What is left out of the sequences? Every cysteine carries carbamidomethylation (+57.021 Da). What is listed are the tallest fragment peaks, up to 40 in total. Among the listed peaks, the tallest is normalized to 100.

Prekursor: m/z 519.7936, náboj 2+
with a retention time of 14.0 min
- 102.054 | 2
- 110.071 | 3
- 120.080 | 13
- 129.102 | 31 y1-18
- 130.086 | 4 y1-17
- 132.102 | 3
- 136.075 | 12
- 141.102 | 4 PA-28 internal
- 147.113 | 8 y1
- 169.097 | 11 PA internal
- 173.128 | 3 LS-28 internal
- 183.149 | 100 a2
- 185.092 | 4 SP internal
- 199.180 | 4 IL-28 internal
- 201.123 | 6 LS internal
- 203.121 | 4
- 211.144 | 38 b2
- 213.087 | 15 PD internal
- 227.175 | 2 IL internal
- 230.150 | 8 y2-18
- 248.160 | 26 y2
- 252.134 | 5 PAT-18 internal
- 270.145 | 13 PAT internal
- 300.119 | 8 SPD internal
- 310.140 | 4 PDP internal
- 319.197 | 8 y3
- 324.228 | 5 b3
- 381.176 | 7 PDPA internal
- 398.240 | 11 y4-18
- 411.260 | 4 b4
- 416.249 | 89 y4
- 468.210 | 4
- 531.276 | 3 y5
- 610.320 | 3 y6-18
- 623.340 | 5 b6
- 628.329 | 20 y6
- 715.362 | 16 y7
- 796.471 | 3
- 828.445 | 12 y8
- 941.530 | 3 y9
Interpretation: PILSPDPATK (confidence 0.99)
Calculated monoisotopic mass: 1037.5757 Da
Precursor error: -2.9 ppm
Intensity explained: 91%
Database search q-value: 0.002

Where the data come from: Species sampled: Medicago x varia. The peptides were measured without protease digestion.